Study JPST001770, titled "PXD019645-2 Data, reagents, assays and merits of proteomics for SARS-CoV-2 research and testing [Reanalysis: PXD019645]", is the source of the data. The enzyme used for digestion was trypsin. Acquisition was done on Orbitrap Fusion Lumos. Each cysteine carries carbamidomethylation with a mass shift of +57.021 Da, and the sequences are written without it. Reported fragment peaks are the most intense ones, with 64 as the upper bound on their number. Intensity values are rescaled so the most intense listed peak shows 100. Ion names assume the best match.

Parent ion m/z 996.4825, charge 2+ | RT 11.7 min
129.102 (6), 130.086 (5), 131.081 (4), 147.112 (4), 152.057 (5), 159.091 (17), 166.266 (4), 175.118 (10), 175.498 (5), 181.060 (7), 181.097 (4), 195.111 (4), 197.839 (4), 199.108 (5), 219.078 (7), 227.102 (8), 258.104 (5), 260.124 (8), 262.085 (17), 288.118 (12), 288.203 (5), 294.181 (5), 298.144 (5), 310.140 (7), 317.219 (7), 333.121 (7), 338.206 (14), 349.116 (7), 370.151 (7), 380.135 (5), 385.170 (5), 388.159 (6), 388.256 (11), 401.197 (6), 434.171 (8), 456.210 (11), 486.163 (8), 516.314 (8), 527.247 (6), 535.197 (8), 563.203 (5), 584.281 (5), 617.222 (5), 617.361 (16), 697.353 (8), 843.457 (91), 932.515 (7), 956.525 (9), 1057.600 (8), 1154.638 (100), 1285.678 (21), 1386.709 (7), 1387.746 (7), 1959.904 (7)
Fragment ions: 129.102 (y(1)-H2O), 130.086 (y(1)-NH3), 147.112 (y(1)), 159.091 (Imm-W), 181.097 (internal PT-H2O), 199.108 (internal PT), 219.078 (internal M(ox)A), 227.102 (internal PE), 262.085 (internal NM(ox)), 317.219 (y(3)), 333.121 (internal NM(ox)A), 349.116 (internal SNM(ox)), 370.151 (b(3)-H2O), 388.159 (b(3)), 388.256 (y(4)), 434.171 (internal NM(ox)AT), 456.210 (internal PETQ), 516.314 (y(5)), 527.247 (internal PETQA), 535.197 (b(4)), 617.361 (y(6)), 843.457 (y(8)), 1057.600 (y(10)), 1154.638 (y(11)), 1285.678 (y(12)), 1386.709 (y(13))
Ranked matches:
#1 WSNM(ox)ATMPTLPETQAGIK, confident
Modified residues: oxidation on M4; Cleavages seen: 12 of 17